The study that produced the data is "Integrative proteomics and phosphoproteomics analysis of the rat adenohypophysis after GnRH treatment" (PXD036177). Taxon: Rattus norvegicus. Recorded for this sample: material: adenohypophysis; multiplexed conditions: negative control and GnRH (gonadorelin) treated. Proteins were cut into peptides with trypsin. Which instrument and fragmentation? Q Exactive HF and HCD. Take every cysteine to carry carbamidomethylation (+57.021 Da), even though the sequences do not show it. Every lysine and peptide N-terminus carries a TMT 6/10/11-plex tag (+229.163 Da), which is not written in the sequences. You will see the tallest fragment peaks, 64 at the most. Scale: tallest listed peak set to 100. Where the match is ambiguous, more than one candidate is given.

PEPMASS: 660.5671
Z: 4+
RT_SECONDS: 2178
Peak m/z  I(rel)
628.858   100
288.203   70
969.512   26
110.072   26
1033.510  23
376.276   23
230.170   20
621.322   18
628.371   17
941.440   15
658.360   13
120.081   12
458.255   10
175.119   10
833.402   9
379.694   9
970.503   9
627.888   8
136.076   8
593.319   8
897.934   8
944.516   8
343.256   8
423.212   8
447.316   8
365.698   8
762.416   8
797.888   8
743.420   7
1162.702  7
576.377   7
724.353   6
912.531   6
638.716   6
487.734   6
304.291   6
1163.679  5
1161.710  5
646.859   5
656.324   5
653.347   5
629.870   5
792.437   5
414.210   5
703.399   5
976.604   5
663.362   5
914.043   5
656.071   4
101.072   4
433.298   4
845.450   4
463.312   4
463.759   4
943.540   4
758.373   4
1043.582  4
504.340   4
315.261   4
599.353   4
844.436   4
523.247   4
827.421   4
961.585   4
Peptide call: NNYHSEAFSVNFADSEEAK, carrying a sodium ion in place of a proton (+21.982 Da) at an undetermined site, probability 0.90
Ion assignments: 376.28 y1; 447.32 y2; 792.44 y5; 724.35 y11²⁺; 797.89 y12²⁺; 833.40 y13²⁺; 897.93 y14²⁺; 941.44 y15²⁺; 458.26 b2; 621.32 b3; 758.37 b4; 379.69 b4²⁺; 423.21 b5²⁺; 487.73 b6²⁺; 523.25 b7²⁺; 414.21 b5-H2O²⁺; 593.32 a3; 656.07 parent-H2O⁴⁺; 110.07 Imm-H; 120.08 Imm-F; 136.08 Imm-Y; 230.17 cleaved tag; 656.32 parent-H2O⁴⁺ 13C